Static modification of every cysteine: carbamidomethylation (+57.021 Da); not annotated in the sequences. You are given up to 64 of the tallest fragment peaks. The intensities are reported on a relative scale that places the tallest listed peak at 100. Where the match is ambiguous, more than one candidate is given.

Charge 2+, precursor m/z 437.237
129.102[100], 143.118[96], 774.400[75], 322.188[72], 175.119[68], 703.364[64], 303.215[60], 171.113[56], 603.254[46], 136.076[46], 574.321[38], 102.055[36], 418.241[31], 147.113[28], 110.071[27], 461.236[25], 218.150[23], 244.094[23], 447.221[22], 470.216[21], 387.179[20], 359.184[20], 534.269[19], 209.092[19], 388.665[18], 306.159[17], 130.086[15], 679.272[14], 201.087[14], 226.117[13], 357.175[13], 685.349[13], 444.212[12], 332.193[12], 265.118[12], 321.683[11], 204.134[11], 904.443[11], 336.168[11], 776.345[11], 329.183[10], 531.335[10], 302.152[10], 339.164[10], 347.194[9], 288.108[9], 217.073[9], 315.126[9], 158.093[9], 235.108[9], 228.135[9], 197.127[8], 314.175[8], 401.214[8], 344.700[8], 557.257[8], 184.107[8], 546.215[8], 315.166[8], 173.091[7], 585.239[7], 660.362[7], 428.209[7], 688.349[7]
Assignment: VAELNEAK
Confidence in the match: confident, 99%
Molecular formula: C37H64N10O14
Calculated mass: 872.4603 Da
Share of listed intensity explained: 43%
Protein match: NADP-dependent oxidoreductase domain-containing protein (A0A8R2R3Z6)
Taxon: Bombyx mori
Matched peaks:
102.055	E immonium
129.102	y1-H2O
130.086	y1-NH3
143.118	a2
147.113	y1
171.113	b2
218.150	y2
329.183	y3-H2O
339.164	internal ELN-H2O
347.194	y3
357.175	internal ELN
444.212	y4-NH3
461.236	y4
574.321	y5
685.349	y6-H2O
703.364	y6
774.400	y7

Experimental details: The analysed material came from Bombyx mori. Recorded for this sample: material: whole animal; time: egg, freshly laid (white); stage: egg. Digestion enzyme: trypsin. How were the spectra acquired? On Orbitrap Exploris 480, using HCD.